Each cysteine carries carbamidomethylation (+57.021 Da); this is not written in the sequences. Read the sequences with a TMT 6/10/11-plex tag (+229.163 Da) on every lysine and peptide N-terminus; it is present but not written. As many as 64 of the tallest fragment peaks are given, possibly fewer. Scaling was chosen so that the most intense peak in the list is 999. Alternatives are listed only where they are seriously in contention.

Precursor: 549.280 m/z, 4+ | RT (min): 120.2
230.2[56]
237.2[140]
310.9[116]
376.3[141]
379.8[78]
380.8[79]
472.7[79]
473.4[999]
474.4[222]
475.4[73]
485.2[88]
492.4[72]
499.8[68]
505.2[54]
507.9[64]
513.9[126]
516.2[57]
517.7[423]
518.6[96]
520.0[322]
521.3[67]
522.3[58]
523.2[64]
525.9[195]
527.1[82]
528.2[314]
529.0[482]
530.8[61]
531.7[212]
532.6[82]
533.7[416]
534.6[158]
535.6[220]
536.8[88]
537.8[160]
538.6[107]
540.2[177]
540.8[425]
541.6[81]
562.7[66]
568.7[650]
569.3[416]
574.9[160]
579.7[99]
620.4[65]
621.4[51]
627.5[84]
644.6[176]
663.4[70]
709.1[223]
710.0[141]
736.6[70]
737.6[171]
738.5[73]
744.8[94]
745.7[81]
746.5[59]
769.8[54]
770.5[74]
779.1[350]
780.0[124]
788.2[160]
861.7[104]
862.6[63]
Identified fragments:
y2++	237.2
y3++	310.9
y1	376.3
b4++	379.8
y2	473.4
b8++	579.7
y3	620.4
b9++	644.6
b10++	709.1
b11++	737.6
b12-H2O++	779.1
b12++	788.2
b13++	861.7
Likeliest peptide: LMHM(+15.99)ADTIEEGTM(+15.99)PK, probability 0.80; LM(+15.99)HMADTIEEGTM(+15.99)PK, probability 0.20
Localization is not certain.
Protein: Guanine nucleotide-binding protein G(t) subunit alpha-1 (Gnat1, P20612); Position in protein: 103-117; Organism: Mus musculus; Observed mass: 2193.091 Da

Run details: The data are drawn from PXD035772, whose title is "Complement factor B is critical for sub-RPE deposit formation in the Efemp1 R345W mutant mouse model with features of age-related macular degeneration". Taxonomy: Mus musculus. The peptides result from digestion with trypsin. Fragmentation was carried out by CID, with Orbitrap Fusion Lumos as the instrument. Fragment tolerance: 0.5 m/z.